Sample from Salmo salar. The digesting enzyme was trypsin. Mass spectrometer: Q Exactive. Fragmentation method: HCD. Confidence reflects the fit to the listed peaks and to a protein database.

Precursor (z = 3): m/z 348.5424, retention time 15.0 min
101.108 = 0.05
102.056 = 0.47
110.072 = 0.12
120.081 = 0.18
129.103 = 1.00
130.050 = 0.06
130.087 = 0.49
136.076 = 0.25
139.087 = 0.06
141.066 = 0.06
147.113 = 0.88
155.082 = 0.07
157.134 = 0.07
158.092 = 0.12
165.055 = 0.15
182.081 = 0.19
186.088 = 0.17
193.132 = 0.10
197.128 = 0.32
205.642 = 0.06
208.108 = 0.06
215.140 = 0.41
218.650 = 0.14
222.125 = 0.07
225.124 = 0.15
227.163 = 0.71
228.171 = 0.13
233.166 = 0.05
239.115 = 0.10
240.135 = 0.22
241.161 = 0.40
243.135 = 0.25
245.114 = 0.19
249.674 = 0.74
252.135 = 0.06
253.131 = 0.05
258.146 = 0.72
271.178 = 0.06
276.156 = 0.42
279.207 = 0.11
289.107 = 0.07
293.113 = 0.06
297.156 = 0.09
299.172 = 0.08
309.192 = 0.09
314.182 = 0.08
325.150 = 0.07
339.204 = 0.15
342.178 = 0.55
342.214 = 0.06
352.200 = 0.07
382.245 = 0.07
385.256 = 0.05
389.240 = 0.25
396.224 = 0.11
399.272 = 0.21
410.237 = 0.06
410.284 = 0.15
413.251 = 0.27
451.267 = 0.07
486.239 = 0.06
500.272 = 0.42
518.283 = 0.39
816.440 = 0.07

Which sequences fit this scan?
VKNAIELEK, 99%

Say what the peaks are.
{"y1-H2O": 129.103, "y1": 147.113, "y2-H2O": 258.146, "y1-NH3": 130.087, "immonium E": 102.056, "y4-H2O": 500.272, "y2": 276.156, "y4": 518.283, "b4": 413.251, "y3": 389.240, "b2": 228.171, "b4-NH3": 396.224, "int(KNA)": 314.182, "int(NAI)": 299.172, "y7": 816.440, "b3": 342.214, "immonium K": 101.108, "a4": 385.256}

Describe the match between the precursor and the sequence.
Taking 348.5414 as the calculated m/z, the error equals +3.0 ppm.

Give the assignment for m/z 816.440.
The ion at m/z 816.440 is y7, corresponding to the last 7 residues (NAIELEK), charge 1+.

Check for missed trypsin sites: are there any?
The missed-cleavage count is 1, with no cut after K2.